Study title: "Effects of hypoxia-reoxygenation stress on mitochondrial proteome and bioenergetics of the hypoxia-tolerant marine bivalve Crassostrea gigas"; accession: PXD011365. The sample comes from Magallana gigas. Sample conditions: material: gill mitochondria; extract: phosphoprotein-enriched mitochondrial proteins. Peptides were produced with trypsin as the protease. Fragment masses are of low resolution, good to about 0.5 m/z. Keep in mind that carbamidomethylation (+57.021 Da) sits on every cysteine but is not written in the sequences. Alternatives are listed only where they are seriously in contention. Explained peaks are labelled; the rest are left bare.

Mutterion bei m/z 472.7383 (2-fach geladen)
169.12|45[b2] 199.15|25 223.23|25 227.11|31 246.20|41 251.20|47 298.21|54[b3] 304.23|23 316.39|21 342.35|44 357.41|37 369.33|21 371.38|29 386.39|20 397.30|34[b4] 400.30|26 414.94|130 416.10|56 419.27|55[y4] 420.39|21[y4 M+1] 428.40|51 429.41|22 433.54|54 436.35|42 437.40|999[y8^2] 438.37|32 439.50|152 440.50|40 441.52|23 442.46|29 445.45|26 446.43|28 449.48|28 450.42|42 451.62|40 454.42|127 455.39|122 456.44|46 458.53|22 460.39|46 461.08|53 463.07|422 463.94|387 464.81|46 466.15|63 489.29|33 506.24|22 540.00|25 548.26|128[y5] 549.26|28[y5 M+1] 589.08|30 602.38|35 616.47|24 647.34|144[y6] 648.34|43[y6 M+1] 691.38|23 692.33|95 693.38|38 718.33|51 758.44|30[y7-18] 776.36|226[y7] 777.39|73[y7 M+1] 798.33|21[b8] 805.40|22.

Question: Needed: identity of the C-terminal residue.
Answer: K, lysine.

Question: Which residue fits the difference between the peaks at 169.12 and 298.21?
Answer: The interval measures 129.09 and matches glutamate (E), residue mass 129.04.

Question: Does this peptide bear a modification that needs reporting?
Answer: No, nothing to report.

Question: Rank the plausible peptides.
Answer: APEVENSAK
Estimated confidence: very high
Also possible: none found

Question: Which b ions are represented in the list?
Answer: b2, b3, b4 and b8.

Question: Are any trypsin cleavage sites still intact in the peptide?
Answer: No site was missed.

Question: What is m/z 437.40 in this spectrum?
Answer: For m/z 437.40, the assignment is y8^2: the last 8 residues (PEVENSAK), charge 2+.